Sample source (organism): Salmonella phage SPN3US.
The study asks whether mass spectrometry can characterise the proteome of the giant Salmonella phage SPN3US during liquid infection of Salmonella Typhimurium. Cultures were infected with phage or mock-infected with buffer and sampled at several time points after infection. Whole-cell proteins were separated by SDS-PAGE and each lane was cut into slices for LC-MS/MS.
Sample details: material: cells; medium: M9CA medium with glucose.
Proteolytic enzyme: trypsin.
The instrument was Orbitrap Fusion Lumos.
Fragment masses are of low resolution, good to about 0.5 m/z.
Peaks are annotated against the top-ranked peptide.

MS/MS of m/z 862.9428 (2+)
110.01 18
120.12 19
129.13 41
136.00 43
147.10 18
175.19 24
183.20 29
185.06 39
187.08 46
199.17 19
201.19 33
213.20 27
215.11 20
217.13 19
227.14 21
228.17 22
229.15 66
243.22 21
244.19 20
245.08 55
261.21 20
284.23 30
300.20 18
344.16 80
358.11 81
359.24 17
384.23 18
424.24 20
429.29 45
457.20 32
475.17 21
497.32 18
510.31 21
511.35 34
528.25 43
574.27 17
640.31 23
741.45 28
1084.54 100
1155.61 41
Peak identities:
| m/z | ion |
|---|---|
| 147.10 | y(1) +K |
| 261.21 | y(2) +N |
| 424.24 | y(3) +Y |
| 511.35 | y(4) +S |
| 640.31 | y(5) +E |
| 741.45 | y(6) +T |
| 1084.54 | y(9) +PFV |
| 1155.61 | y(10) +A |
| 229.15 | b(2) +ID |
| 358.11 | b(3) +E |
| 457.20 | b(4) +V |
| 129.13 | y(1)-H2O |
| 243.22 | y(2)-H2O |
| 201.19 | a(2) |
| 429.29 | a(4) |
| 120.12 | Imm-F |
| 136.00 | Imm-Y |
| 359.24 | b(3) M+1 |
ID: IDEVLAPFVTESYNK
ID confidence: 0.99
Modifications: none | Elemental formula: C79H121N17O26 | Calculated mass: 1723.8669 Da | Explained intensity: 52% | Order taken from the database: I1-D2, P7-V9